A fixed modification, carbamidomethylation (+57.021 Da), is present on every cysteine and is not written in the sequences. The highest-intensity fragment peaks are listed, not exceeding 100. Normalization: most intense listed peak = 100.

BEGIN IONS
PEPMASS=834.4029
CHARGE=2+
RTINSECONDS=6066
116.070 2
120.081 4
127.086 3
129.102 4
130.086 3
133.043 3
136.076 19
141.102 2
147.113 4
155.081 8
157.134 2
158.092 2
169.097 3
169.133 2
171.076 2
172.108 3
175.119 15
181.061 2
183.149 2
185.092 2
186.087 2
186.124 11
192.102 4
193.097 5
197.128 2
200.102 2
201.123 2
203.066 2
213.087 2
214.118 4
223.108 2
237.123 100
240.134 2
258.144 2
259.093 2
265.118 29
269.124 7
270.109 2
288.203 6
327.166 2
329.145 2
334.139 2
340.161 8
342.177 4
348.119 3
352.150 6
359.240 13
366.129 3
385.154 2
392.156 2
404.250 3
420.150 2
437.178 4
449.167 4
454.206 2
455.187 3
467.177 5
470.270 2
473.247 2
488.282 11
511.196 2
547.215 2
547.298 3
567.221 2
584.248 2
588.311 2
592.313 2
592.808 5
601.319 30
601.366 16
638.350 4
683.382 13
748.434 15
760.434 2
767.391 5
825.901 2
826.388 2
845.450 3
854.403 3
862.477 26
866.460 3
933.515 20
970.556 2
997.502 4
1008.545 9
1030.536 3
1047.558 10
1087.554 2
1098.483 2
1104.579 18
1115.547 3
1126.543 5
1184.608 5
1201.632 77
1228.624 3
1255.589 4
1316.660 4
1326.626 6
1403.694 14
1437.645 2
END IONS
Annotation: 175.119 = y1 | 288.203 = y2 | 359.240 = y3 | 488.282 = y4 | 601.366 = y5 | 748.434 = y6 | 862.477 = y7 | 933.515 = y8 | 1047.558 = y9 | 1104.579 = y10 | 1201.632 = y11 | 601.319 = y11^2 | 1316.660 = y12 | 1403.694 = y13 | 265.118 = b2 | 352.150 = b3 | 467.177 = b4 | 158.092 = y1-NH3 | 470.270 = y4-H2O | 845.450 = y7-NH3 | 1030.536 = y9-NH3 | 1087.554 = y10-NH3 | 1184.608 = y11-NH3 | 592.313 = y11-H2O^2 | 592.808 = y11-NH3^2 | 334.139 = b3-H2O | 449.167 = b4-H2O | 237.123 = a2 | 127.086 = internal PG-CO | 155.081 = internal PG | 185.092 = internal DP-CO | 186.087 = internal NA | 203.066 = internal SD | 213.087 = internal DP | 269.124 = internal PGN | 270.109 = internal DPG | 340.161 = internal PGNA | 348.119 = internal YSD-H2O | 366.129 = internal YSD | 454.206 = internal PGNAN | 120.081 = Imm-F | 136.076 = Imm-Y
Leading candidate: TYSDPGNANFLEAIR
Chance of being right: 0.99
Modifications: none
Molecular formula: C73H110N20O25
Monoisotopic mass: 1666.7951 Da
Share of listed intensity explained: 74%
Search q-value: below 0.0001
Taxon: Dicentrarchus labrax

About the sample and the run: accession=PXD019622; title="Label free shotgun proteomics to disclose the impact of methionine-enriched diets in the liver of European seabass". The sample was sourced from Dicentrarchus labrax. Sample details: material: liver; time: 85 days of feeding. Enzymatic digestion was performed using trypsin. Acquired on Q Exactive.